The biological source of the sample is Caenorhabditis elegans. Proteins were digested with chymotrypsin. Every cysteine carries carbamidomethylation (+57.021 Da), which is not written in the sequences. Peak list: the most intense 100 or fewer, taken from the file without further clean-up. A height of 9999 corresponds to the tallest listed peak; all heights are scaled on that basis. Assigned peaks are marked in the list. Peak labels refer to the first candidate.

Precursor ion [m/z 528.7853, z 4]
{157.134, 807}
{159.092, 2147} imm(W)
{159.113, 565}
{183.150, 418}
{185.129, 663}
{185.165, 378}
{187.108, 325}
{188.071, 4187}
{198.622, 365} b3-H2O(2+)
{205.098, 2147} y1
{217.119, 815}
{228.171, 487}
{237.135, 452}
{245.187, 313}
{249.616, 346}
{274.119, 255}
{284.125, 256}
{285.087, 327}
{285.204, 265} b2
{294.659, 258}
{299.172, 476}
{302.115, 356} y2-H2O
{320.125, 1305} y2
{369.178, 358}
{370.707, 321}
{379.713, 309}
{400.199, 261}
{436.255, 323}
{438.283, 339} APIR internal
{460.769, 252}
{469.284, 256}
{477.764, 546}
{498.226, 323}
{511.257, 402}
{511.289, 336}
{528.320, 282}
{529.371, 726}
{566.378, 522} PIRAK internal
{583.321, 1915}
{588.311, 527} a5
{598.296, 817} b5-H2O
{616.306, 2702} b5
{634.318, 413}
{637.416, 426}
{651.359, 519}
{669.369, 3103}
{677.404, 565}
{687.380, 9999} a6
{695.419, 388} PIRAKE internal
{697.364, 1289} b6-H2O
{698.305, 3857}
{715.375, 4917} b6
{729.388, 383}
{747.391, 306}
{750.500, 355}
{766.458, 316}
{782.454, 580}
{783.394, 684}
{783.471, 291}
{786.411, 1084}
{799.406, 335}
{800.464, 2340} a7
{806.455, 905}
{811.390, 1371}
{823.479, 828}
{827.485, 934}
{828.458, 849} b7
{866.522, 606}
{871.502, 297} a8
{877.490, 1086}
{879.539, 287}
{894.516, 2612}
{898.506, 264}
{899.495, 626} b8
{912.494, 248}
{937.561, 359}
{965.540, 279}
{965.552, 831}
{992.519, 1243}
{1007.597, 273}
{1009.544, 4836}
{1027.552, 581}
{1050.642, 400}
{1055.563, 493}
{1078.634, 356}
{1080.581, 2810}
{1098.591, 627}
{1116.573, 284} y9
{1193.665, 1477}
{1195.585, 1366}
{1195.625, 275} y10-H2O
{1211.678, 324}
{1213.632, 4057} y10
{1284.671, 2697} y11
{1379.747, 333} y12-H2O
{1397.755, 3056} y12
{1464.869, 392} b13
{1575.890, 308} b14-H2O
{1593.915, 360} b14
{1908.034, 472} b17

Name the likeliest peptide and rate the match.
RKEDSVIAPIRAKEQADW
Probability correct: 99%

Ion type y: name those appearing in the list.
y1, y2, y9, y10, y11 and y12.

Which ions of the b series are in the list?
b2, b5, b6, b7, b8, b13, b14 and b17.